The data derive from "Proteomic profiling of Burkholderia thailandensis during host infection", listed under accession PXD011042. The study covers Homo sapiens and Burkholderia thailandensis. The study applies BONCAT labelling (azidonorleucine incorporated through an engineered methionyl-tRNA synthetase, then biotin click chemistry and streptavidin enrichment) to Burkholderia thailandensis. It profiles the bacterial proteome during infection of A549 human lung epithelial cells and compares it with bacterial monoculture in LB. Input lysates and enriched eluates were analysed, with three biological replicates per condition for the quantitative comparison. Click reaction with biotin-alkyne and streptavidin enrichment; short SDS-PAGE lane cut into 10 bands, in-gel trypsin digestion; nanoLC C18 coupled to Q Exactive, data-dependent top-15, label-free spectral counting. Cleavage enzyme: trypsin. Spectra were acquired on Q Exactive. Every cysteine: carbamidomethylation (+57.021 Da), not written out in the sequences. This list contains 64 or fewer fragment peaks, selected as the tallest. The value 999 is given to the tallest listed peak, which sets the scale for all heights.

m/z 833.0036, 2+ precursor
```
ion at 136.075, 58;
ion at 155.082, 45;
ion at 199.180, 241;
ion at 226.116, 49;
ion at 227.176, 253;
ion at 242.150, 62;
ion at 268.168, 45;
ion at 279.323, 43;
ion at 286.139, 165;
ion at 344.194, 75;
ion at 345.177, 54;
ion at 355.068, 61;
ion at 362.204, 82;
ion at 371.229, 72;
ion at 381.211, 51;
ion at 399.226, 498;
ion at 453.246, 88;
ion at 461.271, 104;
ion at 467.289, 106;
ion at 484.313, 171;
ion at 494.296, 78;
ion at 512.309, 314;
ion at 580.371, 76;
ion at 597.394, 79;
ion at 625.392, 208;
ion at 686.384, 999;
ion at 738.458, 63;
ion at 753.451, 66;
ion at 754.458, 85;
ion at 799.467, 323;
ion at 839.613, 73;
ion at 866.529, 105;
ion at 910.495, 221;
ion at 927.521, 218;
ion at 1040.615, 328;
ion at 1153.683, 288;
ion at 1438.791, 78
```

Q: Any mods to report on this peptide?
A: None to report.

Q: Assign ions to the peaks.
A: 155.082 is int(PG); 199.180 is a2+; 227.176 is b2+; 242.150 is int(LQ); 268.168 is int(LPG); 286.139 is int(LGD); 344.194 is y3-H2O+; 345.177 is y3-NH3+; 362.204 is y3+; 371.229 is a4+; 381.211 is b4-H2O+; 399.226 is b4+; 453.246 is int(PGAVQ); 461.271 is y4+; 484.313 is a5+; 494.296 is b5-H2O+; 512.309 is b5+; 597.394 is a6+; 625.392 is b6+; 686.384 is y7+; 799.467 is y8+; 866.529 is b8+; 910.495 is y9-NH3+; 927.521 is y9+; 1040.615 is y10+; 1153.683 is y11+

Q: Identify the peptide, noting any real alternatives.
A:
- LLGDILLQLPGAVQSK: 99%

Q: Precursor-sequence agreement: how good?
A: The error is +3.2 ppm relative to the theoretical m/z of 833.0009.

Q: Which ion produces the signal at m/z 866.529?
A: Peak at m/z 866.529, assigned b8+: the first 8 residues (LLGDILLQ), charge 1+.